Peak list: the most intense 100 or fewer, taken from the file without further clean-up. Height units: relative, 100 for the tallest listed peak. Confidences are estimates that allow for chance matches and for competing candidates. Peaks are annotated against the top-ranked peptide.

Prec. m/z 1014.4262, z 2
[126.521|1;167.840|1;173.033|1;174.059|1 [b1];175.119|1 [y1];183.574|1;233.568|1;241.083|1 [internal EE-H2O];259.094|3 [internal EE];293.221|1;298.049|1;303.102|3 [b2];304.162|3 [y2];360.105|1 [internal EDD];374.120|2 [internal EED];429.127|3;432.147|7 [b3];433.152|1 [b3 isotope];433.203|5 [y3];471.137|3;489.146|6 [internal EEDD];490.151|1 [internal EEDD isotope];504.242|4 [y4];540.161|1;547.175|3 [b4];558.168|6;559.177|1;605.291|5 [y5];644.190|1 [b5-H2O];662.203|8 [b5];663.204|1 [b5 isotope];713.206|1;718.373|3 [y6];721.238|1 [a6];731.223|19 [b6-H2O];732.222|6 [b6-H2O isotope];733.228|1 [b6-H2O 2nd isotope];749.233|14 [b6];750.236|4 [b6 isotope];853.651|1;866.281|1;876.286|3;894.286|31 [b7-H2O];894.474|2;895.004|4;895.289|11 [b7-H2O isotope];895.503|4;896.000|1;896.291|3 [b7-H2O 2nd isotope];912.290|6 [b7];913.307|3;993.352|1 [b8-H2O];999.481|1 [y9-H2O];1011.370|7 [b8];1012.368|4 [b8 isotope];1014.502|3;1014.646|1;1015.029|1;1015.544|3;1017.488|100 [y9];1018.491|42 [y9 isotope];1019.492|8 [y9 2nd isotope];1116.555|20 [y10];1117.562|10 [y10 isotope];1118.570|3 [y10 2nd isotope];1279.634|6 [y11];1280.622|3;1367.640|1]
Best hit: (+42.01)-MEEDDSYVPSDLTAEER
Chance of being right: 0.99
Formula: C83H126N20O37S
Theoretical neutral mass: 2026.8313 Da
Precursor mass error: +3.2 ppm
Intensity explained: 88%
Source protein: Cytohesin-1 (CYTH1, Q15438)
Protein positions: 1-17
Organism: Homo sapiens
Measured neutral mass: 2026.838 Da

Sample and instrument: The sample was obtained from Homo sapiens. The proteins had been digested by trypsin. Ion dissociation was performed by HCD.